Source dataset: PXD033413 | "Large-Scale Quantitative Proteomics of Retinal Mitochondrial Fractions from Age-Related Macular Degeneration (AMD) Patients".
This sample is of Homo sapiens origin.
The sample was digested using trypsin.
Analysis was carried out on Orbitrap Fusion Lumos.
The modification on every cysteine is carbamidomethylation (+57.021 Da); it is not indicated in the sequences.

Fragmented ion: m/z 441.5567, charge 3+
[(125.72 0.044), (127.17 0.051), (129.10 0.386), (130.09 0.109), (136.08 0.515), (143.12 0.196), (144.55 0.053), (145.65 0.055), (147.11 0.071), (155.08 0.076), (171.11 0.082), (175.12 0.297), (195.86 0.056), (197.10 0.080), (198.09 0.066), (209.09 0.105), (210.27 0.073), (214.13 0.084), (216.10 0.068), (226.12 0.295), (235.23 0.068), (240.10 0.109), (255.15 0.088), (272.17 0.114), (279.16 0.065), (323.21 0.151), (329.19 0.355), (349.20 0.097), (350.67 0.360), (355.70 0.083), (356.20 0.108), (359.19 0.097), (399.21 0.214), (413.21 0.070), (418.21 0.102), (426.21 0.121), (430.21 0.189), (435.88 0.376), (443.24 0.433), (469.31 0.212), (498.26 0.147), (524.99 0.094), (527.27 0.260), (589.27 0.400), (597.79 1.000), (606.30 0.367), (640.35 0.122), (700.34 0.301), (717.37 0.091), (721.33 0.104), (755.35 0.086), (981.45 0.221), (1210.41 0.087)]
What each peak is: y1 (175.12); y2 (272.17); y3 (329.19); y4 (443.24); y5 (606.30); y6 (721.33); y10(2+) (597.79); b6 (717.37); b6(2+) (359.19); y2-17 (255.15); y4-17 (426.21); y5-17 (589.27); b6-17 (700.34); b6-17(2+) (350.67); parent-17(3+) (435.88); GP internal (155.08); GR internal (214.13); Y immonium (136.08)
Assignment: KGRPYDYNGPR
Assignment confidence: 0.99
Modifications: none; Monoisotopic mass: 1321.6527 Da; Matched intensity: 55%; Backbone bonds with an ion: 7 of 10; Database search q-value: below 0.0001; Source protein: Protein disulfide-isomerase A4 (PDIA4, P13667); Position in protein: 260-270; Precursor neutral mass: 1321.648 Da; Residues whose order the peaks leave open: G2-Y5